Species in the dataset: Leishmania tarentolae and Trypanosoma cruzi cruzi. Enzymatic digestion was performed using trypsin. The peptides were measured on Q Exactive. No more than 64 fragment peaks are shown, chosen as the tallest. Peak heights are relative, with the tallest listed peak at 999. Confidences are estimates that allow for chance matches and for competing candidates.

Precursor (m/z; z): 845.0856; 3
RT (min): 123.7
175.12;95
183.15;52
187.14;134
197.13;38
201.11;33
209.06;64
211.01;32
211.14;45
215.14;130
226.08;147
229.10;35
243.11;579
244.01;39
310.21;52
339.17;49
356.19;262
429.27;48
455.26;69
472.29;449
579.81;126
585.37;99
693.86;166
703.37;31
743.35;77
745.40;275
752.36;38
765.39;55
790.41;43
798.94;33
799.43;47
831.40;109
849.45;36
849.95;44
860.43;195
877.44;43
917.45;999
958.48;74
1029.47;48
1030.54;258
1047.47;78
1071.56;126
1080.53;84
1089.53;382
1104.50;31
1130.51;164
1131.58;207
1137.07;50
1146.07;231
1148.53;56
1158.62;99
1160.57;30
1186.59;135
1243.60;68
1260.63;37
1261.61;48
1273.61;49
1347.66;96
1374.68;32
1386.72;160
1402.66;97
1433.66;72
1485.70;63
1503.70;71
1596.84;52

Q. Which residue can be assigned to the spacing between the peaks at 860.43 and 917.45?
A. The interval measures 57.02 and matches glycine (G), residue mass 57.02.

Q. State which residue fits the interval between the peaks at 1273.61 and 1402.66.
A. Observed 129.05, residue mass 129.04, matched to glutamate (E).

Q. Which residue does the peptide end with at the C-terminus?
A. It is arginine (R).

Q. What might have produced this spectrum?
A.
* NQLPERGYLDSETLGDC[Carbamidomethyl]LPSLR (confident, 99%)

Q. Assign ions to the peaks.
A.
y1 +R	175.12
y4 +PSL	472.29
y5 +L	585.37
y6 +C[Carbamidomethyl]	745.40
y7 +D	860.43
y8 +G	917.45
y9 +L	1030.54
y10 +T	1131.58
y11 +E	1260.63
y12 +S	1347.66
y19(2+)	1089.53
y20(2+) +L	1146.07
b2 +NQ	243.11
b3 +L	356.19
b8	958.48
b9 +L	1071.56
b10 +D	1186.59
b11 +S	1273.61
b12 +E	1402.66
b13 +T	1503.70
b13(2+)	752.36
y4-NH3	455.26
y11-NH3	1243.60
y19-H2O(2+)	1080.53
y20-H2O(2+)	1137.07
b2-NH3	226.08
b3-NH3	339.17
b13-H2O	1485.70
b13-H2O(2+)	743.35
int LP-CO	183.15
int TL-CO	187.14
int TL-H2O	197.13
int LP	211.14
int TL	215.14

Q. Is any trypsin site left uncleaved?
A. The enzyme failed to cut after R6, giving a count of 1.

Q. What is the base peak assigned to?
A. What appears at m/z 917.45 is y8, namely the last 8 residues (GDCLPSLR), charge 1+.

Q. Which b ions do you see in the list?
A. b2, b3, b8, b9, b10, b11, b12 and b13.